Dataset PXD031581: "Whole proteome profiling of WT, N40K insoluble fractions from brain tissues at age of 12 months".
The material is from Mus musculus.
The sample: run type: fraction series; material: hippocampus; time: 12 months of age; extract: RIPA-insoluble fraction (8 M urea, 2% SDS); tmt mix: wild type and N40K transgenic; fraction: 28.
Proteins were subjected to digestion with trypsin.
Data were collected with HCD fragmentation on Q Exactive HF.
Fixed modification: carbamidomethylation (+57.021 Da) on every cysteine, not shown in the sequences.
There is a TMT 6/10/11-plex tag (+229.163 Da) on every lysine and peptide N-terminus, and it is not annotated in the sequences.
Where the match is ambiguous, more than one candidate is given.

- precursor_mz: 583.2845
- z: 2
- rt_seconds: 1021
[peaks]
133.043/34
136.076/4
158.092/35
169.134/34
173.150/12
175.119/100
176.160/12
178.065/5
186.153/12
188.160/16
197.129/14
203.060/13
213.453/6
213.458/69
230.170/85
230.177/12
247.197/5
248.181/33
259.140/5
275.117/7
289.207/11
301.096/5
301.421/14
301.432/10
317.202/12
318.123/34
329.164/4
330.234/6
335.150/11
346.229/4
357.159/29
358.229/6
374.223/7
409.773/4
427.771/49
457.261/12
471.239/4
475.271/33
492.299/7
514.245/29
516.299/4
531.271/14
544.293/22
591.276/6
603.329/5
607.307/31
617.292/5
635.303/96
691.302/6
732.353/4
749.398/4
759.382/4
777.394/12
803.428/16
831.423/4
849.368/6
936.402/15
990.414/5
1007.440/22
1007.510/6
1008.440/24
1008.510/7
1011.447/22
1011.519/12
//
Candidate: SGTCPVCR (almost certain)
Modified residues: only the fixed ones | Share of listed intensity explained: 53% | Cleavages seen: 7 of 7 | Stretches of unproven order: none
Peak labels:
175.119  y1
335.150  y2
531.271  y4
691.302  y5
849.368  y7
317.202  b1
374.223  b2
475.271  b3
635.303  b4
732.353  b5
831.423  b6
158.092  y1-NH3
318.123  y2-NH3
514.245  y4-NH3
457.261  b3-H2O
617.292  b4-H2O
289.207  a1
346.229  a2
607.307  a4
803.428  a6
357.159  int(CPV)
133.043  Imm-C(cam)
230.170  tag ion